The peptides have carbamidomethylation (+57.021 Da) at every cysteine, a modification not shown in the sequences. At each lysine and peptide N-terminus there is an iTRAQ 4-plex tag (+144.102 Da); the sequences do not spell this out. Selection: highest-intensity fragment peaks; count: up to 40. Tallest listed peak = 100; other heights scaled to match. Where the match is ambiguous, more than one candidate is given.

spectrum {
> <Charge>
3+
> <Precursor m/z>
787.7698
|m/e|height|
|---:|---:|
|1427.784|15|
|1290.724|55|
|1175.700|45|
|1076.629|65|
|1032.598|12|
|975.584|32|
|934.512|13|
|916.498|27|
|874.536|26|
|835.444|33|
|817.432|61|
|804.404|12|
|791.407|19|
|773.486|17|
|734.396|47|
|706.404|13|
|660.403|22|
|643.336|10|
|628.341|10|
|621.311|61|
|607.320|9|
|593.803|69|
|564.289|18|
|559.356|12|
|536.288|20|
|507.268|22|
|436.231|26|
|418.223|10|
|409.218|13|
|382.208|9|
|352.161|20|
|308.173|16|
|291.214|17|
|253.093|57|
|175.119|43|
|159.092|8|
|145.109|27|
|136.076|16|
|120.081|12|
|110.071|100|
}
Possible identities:
* YQAGGLTVHDVTTTLTSLLAR - 99%
Theoretical neutral mass: 2360.2822 Da
Mass error: +2.3 ppm
Matched intensity: 89%
Backbone bonds with an ion: 17 of 20
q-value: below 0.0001
Protein's organism: Mus musculus
Marked peaks:
ion	m/z
imm H	110.071
b10++	593.803
y10	1076.629
b5	621.311
b7-H2O	817.432
HD internal	253.093
y12	1290.724
b6	734.396
y11	1175.700
y1	175.119
b7	835.444
y9	975.584
b8-H2O	916.498
intact tag	145.109
y8	874.536
b2	436.231
b3	507.268
y6	660.403
b9++	536.288
VHD internal	352.161
b4	564.289
y7	773.486
b1	308.173
imm Y	136.076
y13	1427.784
a6	706.404
b8	934.512
y5	559.356
b2-H2O	418.223
b11++	643.336

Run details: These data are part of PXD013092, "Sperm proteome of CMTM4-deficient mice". Sample species: Mus musculus. Experimental condition: material: sperm; itraq mix: Cmtm4 knockout and wild type. The proteins had been digested by trypsin. Instrument used: Q Exactive.